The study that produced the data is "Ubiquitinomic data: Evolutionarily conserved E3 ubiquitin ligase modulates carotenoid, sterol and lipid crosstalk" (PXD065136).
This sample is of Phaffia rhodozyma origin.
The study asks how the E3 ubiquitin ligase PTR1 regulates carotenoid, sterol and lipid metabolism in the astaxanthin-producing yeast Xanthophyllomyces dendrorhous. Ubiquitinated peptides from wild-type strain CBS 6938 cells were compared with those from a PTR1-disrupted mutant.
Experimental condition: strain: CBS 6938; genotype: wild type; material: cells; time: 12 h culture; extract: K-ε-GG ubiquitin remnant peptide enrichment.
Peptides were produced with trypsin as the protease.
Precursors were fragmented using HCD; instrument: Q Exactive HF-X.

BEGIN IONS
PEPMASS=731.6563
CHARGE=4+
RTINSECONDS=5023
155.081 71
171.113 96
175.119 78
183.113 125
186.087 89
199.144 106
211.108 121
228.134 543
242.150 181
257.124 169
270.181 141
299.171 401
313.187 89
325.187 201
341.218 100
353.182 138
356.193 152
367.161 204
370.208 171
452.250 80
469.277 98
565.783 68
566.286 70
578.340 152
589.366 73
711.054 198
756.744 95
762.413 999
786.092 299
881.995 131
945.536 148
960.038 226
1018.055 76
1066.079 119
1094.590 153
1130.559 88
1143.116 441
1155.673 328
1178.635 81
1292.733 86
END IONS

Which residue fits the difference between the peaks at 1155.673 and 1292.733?
The difference is 137.060, which corresponds to histidine (H), residue mass 137.059.

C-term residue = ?
Residue: arginine (R).

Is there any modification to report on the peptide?
Yes, the peptide is modified: a diglycine remnant of ubiquitin on K16.

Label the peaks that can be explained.
155.081 is int(PG), 171.113 is int(AV), 175.119 is y1, 186.087 is int(NA), 199.144 is int(VV), 211.108 is b2-NH3, 228.134 is b2, 242.150 is int(AAV), 257.124 is int(NAA), 270.181 is int(AVV), 299.171 is b3, 325.187 is int(PIN), 341.218 is int(INL), 353.182 is b4-NH3, 356.193 is int(NAAV), 367.161 is int(PGPD), 370.208 is b4, 452.250 is b5-NH3, 469.277 is b5, 578.340 is y10 2+, 589.366 is y5, 711.054 is y18 3+, 762.413 is y20 3+, 786.092 is y21 3+, 881.995 is y14 2+, 945.536 is y8, 960.038 is y16 2+, 1066.079 is y18 2+, 1094.590 is y19 2+, 1143.116 is y20 2+, 1155.673 is y10, 1178.635 is y21 2+, 1292.733 is y11

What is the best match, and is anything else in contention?
1. LNAAVVAPGPDGVEVK(gg)HPINLETSLLR - high, 99%

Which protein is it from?
Phospholipid-transporting ATPase (A0A0F7SG86), residues 339 to 365.

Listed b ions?
b2, b3, b4 and b5.